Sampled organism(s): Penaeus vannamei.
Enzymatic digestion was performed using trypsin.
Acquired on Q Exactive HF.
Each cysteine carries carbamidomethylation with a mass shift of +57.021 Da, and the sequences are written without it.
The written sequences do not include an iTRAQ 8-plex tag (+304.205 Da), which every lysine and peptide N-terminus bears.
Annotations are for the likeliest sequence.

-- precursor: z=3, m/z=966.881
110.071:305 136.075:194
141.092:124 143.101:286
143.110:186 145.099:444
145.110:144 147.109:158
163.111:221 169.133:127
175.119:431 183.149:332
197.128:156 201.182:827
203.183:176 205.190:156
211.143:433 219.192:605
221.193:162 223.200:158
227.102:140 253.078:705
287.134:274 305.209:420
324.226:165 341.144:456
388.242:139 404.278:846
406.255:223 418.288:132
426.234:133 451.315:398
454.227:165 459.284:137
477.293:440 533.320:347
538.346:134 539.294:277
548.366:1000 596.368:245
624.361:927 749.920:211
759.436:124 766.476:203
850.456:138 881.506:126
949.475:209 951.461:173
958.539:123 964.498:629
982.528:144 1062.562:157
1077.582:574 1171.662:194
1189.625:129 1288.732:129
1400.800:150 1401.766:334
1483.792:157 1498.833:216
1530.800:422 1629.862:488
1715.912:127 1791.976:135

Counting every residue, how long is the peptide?
Residues: 21.

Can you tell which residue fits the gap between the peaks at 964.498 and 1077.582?
The interval measures 113.084 and matches leucine or isoleucine (L/I), residue mass 113.084.

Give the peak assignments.
451.315  y1 +K
548.366  y2 +P
766.476  y4 +AF
881.506  y5 +D
1189.625  y8 +GNH
1401.766  y10 +VL
1498.833  y11 +P
749.920  y11++
406.255  b1 +T
477.293  b2 +A
624.361  b3 +F
850.456  b5 +PE
964.498  b6 +N
1077.582  b7 +I
1400.800  b10 +PIL
459.284  b2-H2O
596.368  a3
324.226  internal-IPI
341.144  internal-PEN
454.227  internal-PENI
110.071  imm(H)
305.209  cleaved tag

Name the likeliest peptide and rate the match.
TAFPENIPILPVLGNHDAFPK
Chance of being right: 99%
Next best: none close

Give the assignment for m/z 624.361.
The signal at m/z 624.361 is annotated b3: the first 3 residues (TAF), charge 1+.